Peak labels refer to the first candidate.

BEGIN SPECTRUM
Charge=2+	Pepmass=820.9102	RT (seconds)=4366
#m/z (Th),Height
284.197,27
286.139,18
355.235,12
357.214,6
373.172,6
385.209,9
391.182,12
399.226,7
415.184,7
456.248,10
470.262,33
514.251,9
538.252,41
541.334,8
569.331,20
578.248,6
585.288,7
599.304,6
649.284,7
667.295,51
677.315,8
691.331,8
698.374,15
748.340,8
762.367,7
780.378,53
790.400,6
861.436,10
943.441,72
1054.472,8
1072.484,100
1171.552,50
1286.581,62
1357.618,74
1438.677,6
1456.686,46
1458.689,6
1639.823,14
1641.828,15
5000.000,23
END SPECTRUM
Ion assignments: 391.182 is y3 +EDK, 538.252 is y4 +F, 667.295 is y5 +E, 780.378 is y6 +L, 943.441 is y7 +Y, 1072.484 is y8 +E, 1171.552 is y9 +V, 1286.581 is y10 +D, 1357.618 is y11 +A, 1456.686 is y12 +V, 284.197 is b3 +AIV, 355.235 is b4 +A, 470.262 is b5 +D, 569.331 is b6 +V, 698.374 is b7 +E, 861.436 is b8 +Y, 373.172 is y3-H2O, 649.284 is y5-H2O, 762.367 is y6-H2O, 1054.472 is y8-H2O, 1438.677 is y12-H2O, 541.334 is a6, 286.139 is internal VAD, 385.209 is internal VADV, 399.226 is internal IVAD, 415.184 is internal ADVE
First choice: AIVADVEYLEFEDK
ID confidence: high
Mods: none
Chemical formula: C75H113N15O26
Monoisotopic mass: 1639.7981 Da
Precursor error: +4.7 ppm
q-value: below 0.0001
Measured neutral mass: 1639.806 Da
Residues whose order the peaks leave open: A1-I2, E12-K14

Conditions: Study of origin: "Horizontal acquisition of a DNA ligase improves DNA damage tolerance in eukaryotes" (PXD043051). Organism(s): Adineta vaga. Recorded for this sample: material: whole animal soluble protein extract. The peptides come from proteins digested with trypsin. MS used: timsTOF Pro.